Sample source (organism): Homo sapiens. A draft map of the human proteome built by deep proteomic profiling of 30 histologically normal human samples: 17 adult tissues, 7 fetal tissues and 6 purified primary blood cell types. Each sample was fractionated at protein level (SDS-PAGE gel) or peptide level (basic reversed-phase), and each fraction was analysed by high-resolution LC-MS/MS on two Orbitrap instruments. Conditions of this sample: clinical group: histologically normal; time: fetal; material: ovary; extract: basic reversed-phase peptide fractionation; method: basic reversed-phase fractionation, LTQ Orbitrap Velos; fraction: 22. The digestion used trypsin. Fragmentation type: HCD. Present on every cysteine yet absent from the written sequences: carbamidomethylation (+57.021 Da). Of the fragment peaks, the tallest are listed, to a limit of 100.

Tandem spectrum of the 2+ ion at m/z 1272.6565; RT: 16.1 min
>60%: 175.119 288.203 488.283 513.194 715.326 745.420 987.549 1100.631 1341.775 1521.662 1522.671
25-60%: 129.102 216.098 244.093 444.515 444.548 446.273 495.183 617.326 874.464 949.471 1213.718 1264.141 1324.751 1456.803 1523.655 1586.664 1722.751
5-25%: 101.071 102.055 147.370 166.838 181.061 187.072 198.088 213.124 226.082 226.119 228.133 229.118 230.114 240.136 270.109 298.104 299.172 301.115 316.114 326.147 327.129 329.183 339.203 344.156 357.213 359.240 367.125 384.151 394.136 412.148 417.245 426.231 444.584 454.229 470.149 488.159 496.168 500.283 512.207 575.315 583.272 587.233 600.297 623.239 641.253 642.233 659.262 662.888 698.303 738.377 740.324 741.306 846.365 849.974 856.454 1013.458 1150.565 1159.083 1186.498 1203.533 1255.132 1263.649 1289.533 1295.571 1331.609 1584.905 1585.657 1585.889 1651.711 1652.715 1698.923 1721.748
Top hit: KVENEDMNKDQILLEKEAELR
Estimated probability: 0.99
Alternative assignments: none in contention
Matched intensity: 49%
Bond coverage: 17 of 20
Source protein: Septin-2 (SEPTIN2, Q15019)
Residues: 310-330
Protein's organism: Homo sapiens
Residues whose order the peaks leave open: K1-E3, N4-E5
Fragment assignments: 101.071 Imm-Q; 102.055 Imm-E; 175.119 y1; 216.098 internal EN-CO; 226.082 internal EN-H2O; 229.118 internal VE; 244.093 internal EN; 288.203 y2; 329.183 internal KEA; 339.203 b3-H2O; 357.213 b3; 417.245 y3; 454.229 b4-NH3; 488.159 internal ENED; 488.283 y4; 583.272 b5-NH3; 600.297 b5; 617.326 y5; 698.303 b6-NH3; 715.326 b6; 745.420 y6; 846.365 b7; 849.974 y14++; 856.454 y7-H2O; 874.464 y7; 987.549 y8; 1100.631 y9; 1150.565 y19-NH3++; 1186.498 b10-NH3; 1203.533 b10; 1213.718 y10; 1263.649 precursor-H2O++; 1264.141 precursor-NH3++; 1324.751 y11-NH3; 1341.775 y11; 1456.803 y12; 1584.905 y13